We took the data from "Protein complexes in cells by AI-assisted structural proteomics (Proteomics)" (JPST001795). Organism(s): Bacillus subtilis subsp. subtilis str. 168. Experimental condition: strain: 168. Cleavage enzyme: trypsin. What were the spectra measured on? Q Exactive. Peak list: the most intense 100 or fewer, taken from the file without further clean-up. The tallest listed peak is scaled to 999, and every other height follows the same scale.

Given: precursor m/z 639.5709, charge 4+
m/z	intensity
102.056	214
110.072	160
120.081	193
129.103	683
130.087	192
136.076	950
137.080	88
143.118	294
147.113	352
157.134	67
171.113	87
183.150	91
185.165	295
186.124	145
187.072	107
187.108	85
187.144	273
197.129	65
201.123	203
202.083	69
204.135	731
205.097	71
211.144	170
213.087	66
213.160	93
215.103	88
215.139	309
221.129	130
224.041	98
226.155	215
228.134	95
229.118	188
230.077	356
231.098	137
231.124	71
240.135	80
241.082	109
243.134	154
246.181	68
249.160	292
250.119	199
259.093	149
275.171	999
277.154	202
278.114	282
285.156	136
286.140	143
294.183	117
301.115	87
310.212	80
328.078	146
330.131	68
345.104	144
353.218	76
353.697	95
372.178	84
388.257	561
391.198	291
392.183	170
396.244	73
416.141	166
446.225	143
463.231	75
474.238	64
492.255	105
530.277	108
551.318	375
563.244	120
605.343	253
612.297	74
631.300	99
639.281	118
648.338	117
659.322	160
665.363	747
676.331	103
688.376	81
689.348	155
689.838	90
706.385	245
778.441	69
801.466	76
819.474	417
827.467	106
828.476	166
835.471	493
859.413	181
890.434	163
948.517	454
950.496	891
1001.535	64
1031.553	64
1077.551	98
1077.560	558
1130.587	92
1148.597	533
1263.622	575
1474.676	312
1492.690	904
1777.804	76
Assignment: PKHELTIEEADNDLDGLNYLAGK (confidence 0.98)
Elemental formula: C111H175N29O40 | Calculated monoisotopic mass: 2554.2551 Da | Mass error: -0.2 ppm | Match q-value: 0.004 | Residues the ladder does not order: P1-K2, H3-E4, N12-D13
Matched peaks:
147.113 → y1
204.135 → y2
275.171 → y3
388.257 → y4
551.318 → y5
665.363 → y6
778.441 → y7
835.471 → y8
950.496 → y9
226.155 → b2
492.255 → b4
605.343 → b5
706.385 → b6
353.697 → b6(2+)
819.474 → b7
948.517 → b8
1077.560 → b9
1148.597 → b10
1263.622 → b11
1492.690 → b13
129.103 → y1-18
130.087 → y1-17
186.124 → y2-18
187.108 → y2-17
648.338 → y6-17
688.376 → b6-18
801.466 → b7-18
530.277 → b9-18(2+)
1130.587 → b10-18
1474.676 → b13-18
143.118 → internal-GL-28
171.113 → internal-GL
187.072 → internal-AD
187.144 → internal-LT-28
197.129 → internal-LT-18
201.123 → internal-DL-28
202.083 → internal-DN-28
215.139 → internal-LT
228.134 → internal-LN
229.118 → internal-DL
230.077 → internal-DN
231.098 → internal-EE-28
241.082 → internal-EE-18
243.134 → internal-EL
249.160 → internal-YL-28
250.119 → internal-NY-28
259.093 → internal-EE
277.154 → internal-YL
278.114 → internal-NY
285.156 → internal-GLN
286.140 → internal-LDG
301.115 → internal-ADN
330.131 → internal-EEA
345.104 → internal-DND
372.178 → internal-IEE
391.198 → internal-LNY
416.141 → internal-ADND
102.056 → immonium E
110.072 → immonium H
136.076 → immonium Y
137.080 → immonium Y iso1